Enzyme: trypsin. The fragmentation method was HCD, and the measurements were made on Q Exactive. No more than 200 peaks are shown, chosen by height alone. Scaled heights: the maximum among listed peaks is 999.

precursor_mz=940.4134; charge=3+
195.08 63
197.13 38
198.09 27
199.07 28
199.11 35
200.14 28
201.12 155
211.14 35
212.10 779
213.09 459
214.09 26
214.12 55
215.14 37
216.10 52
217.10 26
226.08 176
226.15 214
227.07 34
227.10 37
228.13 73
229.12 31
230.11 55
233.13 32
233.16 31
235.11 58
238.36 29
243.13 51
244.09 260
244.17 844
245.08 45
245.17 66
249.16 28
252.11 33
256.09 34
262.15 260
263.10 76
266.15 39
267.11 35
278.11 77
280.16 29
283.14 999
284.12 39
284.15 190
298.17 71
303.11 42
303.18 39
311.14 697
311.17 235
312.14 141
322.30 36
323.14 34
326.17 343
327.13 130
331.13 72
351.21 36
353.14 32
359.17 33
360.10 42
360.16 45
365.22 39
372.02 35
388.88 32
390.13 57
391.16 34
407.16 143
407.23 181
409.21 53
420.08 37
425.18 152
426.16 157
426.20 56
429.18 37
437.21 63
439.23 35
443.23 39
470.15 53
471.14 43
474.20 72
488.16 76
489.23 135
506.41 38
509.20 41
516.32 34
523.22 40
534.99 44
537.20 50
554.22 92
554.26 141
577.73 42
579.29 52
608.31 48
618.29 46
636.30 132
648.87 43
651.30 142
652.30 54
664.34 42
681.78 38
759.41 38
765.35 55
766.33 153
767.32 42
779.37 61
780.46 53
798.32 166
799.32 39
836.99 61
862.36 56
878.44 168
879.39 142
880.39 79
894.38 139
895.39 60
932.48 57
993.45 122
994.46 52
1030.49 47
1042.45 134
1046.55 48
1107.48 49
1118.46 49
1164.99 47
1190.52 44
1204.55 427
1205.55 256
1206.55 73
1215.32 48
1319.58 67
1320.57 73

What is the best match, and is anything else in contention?
* FYDEPDIYFYFDPNVQDEDYPK [90%]

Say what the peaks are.
244.17 is y(2) | 407.23 is y(3) | 651.30 is y(5) | 766.33 is y(6) | 894.38 is y(7) | 993.45 is y(8) | 1107.48 is y(9) | 1204.55 is y(10) | 1319.58 is y(11) | 311.14 is b(2) | 426.16 is b(3) | 226.15 is y(2)-H2O | 537.20 is b(4)-H2O | 862.36 is b(7)-H2O | 283.14 is a(2) | 311.17 is internal PNV | 326.17 is internal PDI | 327.13 is internal DPN | 360.10 is internal DED | 360.16 is internal FDP | 426.20 is internal DPNV | 439.23 is internal PNVQ | 474.20 is internal YFY | 488.16 is internal QDED | 489.23 is internal PDIY | 523.22 is internal YFDP | 554.26 is internal PNVQD | 636.30 is internal PDIYF | 245.17 is y(2)+i | 284.15 is a(2)+i | 312.14 is b(2)+i | 652.30 is y(5)+i | 767.32 is y(6)+i | 895.39 is y(7)+i | 994.46 is y(8)+i | 1205.55 is y(10)+i | 1206.55 is y(10)+2i | 1320.57 is y(11)+i

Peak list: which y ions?
y2, y3, y5, y6, y7, y8, y9, y10 and y11.

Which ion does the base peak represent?
The signal at m/z 283.14 corresponds to a(2), namely the first 2 residues (FY), charge 1+, minus CO.

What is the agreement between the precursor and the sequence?
Taking 940.4060 as the calculated m/z, the error equals +7.8 ppm.